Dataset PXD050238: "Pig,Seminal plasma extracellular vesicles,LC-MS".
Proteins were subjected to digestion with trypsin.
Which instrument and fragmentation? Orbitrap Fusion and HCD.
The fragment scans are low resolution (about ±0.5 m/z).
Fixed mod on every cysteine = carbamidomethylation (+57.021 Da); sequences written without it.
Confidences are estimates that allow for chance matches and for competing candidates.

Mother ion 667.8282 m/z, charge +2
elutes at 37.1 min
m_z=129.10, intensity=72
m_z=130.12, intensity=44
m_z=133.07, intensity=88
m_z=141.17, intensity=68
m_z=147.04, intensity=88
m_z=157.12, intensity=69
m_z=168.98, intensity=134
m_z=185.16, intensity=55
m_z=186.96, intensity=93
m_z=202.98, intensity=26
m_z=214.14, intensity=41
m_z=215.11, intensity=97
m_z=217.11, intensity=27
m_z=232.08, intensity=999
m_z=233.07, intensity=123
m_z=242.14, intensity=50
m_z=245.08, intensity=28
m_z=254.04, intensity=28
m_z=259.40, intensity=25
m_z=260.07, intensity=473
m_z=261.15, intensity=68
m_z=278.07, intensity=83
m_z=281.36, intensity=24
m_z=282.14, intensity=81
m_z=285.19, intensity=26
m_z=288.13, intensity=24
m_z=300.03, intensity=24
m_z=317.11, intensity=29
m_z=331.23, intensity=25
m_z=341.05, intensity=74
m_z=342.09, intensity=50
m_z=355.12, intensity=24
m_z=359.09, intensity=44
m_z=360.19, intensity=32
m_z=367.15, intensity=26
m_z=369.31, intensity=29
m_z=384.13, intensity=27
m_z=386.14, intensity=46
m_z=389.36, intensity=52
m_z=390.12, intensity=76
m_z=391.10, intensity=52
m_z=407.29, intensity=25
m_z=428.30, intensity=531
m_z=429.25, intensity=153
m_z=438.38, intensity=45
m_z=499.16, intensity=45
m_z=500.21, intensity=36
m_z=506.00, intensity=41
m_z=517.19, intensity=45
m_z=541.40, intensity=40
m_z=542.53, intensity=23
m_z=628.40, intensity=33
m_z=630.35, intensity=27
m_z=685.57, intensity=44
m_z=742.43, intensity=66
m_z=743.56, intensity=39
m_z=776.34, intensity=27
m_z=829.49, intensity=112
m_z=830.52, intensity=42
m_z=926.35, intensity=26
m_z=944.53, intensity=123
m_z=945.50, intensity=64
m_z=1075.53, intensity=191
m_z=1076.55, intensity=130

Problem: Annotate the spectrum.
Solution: 129.10: y1-H2O, 133.07: a1, 147.04: y1, 232.08: a2, 260.07: b2, 331.23: y3, 391.10: b3, 428.30: y4, 429.25: y4 13C, 541.40: y5, 628.40: y6, 742.43: y8, 743.56: y8 13C, 776.34: b8-H2O, 829.49: y9, 830.52: y9 13C, 944.53: y10, 945.50: y10 13C, 1075.53: y11, 1076.55: y11 13C

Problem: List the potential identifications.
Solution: CVMDSGGSIPALK, 99%

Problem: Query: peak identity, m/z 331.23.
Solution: What appears at m/z 331.23 is y3, namely the last 3 residues (ALK), charge 1+.

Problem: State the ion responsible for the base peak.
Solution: That peak, m/z 232.08, is a2: the first 2 residues (CV), charge 1+, minus CO.

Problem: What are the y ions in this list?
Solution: y1, y3, y4, y5, y6, y8, y9, y10 and y11.

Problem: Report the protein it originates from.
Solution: ADAM metallopeptidase domain 7 (A0A8D1X8J8), residues 356 to 368 (shared; other genes: 25).